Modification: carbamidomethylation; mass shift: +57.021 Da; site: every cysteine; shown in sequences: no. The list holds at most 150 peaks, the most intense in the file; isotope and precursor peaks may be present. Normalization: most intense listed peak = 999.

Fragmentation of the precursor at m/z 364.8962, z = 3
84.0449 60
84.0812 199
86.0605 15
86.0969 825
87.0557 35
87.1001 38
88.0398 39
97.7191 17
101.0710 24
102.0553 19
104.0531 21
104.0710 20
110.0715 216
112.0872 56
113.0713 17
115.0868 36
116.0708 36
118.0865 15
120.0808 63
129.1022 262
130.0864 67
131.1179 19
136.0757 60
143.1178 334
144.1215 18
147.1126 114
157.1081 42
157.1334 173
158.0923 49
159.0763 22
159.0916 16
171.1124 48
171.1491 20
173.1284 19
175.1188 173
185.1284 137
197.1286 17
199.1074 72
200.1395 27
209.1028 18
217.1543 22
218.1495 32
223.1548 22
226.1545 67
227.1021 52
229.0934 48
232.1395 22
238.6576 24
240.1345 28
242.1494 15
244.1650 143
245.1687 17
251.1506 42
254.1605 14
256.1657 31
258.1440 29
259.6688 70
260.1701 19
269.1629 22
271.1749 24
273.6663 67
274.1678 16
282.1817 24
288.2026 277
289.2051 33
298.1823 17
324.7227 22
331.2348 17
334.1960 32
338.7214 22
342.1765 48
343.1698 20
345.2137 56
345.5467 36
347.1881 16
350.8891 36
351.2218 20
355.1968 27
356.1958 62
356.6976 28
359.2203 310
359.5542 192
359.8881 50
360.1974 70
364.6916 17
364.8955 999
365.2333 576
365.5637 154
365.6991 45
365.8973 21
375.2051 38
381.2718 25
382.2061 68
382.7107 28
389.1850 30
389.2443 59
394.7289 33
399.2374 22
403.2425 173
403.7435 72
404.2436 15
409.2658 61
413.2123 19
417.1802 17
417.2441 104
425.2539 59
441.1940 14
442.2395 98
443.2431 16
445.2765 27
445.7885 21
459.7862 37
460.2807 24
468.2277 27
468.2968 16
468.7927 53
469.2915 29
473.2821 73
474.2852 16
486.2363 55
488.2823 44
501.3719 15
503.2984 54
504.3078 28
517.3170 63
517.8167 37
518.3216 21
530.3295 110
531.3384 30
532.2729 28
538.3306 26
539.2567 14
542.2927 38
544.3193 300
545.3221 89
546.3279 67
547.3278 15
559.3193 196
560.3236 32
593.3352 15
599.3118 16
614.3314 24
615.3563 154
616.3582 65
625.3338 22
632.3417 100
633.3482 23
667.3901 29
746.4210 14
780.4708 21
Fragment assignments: 175.12: y1, 288.20: y2, 417.24: y3, 530.33: y4, 667.39: y5, 334.20: y5^2, 780.47: y6, 468.79: y7^2, 157.11: b2^2, 282.18: b4^2, 338.72: b5^2, 403.24: b6^2, 459.79: b7^2, 158.09: y1-17, 271.17: y2-17, 399.24: y3-18, 460.28: y7-17^2, 409.27: b3-17, 273.67: b4-17^2, 394.73: b6-17^2, 359.22: precursor-17^3, 364.90: precursor^3, 84.04: imm(E-18), 86.10: imm(L/I), 102.06: imm(E), 110.07: imm(H), 112.09: imm(R-17), 87.10: imm(L/I) M+1, 274.17: b4-17^2 M+1, 289.21: y2 M+1, 359.55: precursor-17^3 M+1, 359.89: precursor-17^3 M+2, 365.23: precursor^3 M+1, 403.74: b6^2 M+1, 404.24: b6^2 M+2, 469.29: y7^2 M+1
Assignment: RRIHLELR - 99%
Modifications: none
Monoisotopic mass: 1091.6676 Da
Mass error: -0.8 ppm
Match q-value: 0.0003
Order not shown by the fragments: none

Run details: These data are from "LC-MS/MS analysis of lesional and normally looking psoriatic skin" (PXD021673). In terms of species, the sample is from Homo sapiens. Recorded for this sample: material: healthy skin; clinical group: healthy volunteer. The proteins were cleaved with trypsin. The fragmentation method was HCD, and the measurements were made on Q Exactive.